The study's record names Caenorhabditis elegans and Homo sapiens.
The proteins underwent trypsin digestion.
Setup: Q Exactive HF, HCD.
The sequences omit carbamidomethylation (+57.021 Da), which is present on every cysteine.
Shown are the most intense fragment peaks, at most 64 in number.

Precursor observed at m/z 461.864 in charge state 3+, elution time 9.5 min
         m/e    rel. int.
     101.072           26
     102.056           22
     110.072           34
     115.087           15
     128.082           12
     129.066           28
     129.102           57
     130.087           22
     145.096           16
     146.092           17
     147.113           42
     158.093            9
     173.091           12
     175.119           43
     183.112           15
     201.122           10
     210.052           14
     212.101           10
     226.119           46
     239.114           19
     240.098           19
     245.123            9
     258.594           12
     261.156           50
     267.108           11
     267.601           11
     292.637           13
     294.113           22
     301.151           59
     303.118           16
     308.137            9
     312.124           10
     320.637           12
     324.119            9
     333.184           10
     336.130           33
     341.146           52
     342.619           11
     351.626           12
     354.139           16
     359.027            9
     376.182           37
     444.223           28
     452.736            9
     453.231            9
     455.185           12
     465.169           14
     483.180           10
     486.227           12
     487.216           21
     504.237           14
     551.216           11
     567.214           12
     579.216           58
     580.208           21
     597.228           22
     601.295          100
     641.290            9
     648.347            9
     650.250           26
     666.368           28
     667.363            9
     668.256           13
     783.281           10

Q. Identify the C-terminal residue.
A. That is lysine (K).

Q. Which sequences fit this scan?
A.
#1 ESHENADPQDNK (0.99)

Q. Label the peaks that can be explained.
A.
147.113 → y(1)
261.156 → y(2)
376.182 → y(3)
504.237 → y(4)
601.295 → y(5)
301.151 → y(5)^2
354.139 → b(3)
483.180 → b(4)
597.228 → b(5)
668.256 → b(6)
783.281 → b(7)
129.102 → y(1)-H2O
130.087 → y(1)-NH3
486.227 → y(4)-H2O
487.216 → y(4)-NH3
292.637 → y(5)-NH3^2
336.130 → b(3)-H2O
465.169 → b(4)-H2O
579.216 → b(5)-H2O
580.208 → b(5)-NH3
650.250 → b(6)-H2O
102.056 → a(1)
455.185 → a(4)
226.119 → internal PQ
239.114 → internal HE-CO
267.108 → internal HE
341.146 → internal DPQ
101.072 → imm Q
110.072 → imm H